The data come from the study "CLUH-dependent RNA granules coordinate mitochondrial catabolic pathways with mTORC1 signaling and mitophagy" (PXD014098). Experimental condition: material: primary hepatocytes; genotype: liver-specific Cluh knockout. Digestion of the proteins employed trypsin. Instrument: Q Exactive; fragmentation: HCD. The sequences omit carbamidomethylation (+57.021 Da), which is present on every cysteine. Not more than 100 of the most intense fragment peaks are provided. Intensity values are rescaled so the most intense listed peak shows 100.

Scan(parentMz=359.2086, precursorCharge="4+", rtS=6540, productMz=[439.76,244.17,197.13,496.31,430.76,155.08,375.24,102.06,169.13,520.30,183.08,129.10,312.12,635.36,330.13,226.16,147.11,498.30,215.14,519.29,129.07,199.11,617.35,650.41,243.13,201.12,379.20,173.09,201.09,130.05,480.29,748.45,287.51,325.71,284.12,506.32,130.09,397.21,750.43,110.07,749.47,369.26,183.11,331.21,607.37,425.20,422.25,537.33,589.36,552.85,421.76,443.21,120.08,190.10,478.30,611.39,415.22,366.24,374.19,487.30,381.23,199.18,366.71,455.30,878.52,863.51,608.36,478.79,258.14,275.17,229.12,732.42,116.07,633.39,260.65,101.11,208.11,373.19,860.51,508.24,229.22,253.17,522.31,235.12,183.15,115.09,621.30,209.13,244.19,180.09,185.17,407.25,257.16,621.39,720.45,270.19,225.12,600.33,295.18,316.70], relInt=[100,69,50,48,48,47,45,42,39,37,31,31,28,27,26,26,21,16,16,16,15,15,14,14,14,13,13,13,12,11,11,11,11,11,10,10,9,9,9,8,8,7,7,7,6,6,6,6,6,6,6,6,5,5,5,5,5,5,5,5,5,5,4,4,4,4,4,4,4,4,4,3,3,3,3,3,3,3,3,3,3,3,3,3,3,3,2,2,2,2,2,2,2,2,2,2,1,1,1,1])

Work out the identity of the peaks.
[(101.11, "imm K"), (102.06, "a1"), (110.07, "imm H"), (129.10, "y1-H2O"), (130.09, "y1-NH3"), (147.11, "y1"), (173.09, "a2"), (183.08, "b2-H2O"), (201.09, "b2"), (201.12, "internal-EV-CO"), (215.14, "internal-EI-CO"), (225.12, "internal-EI-H2O"), (226.16, "y2-H2O"), (229.12, "internal-EV"), (235.12, "internal-HP"), (243.13, "internal-EI"), (244.17, "y2"), (260.65, "y4-NH3²⁺"), (270.19, "internal-LR"), (312.12, "b3-H2O"), (325.71, "y5²⁺"), (330.13, "b3"), (331.21, "y8³⁺"), (369.26, "internal-VLR"), (375.24, "y6²⁺"), (381.23, "y3"), (407.25, "internal-LRH"), (415.22, "a4"), (425.20, "b4-H2O"), (430.76, "y7-H2O²⁺"), (439.76, "y7²⁺"), (443.21, "b4"), (487.30, "y8-H2O²⁺"), (496.31, "y8²⁺"), (498.30, "internal-EVLR"), (506.32, "internal-VLRH"), (520.30, "y4-NH3"), (537.33, "y4"), (552.85, "y9²⁺"), (608.36, "y10-H2O²⁺"), (633.39, "y5-NH3"), (650.41, "y5"), (860.51, "y7-H2O"), (878.52, "y7")]

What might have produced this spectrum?
EAEILEVLRHPK
Est. probability: 0.99

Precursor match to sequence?
We calculate m/z 359.2082, so the error is +1.0 ppm.

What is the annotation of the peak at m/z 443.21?
m/z 443.21, ion b4, the first 4 residues (EAEI), charge 1+.

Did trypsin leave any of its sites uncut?
1 missed, following R9.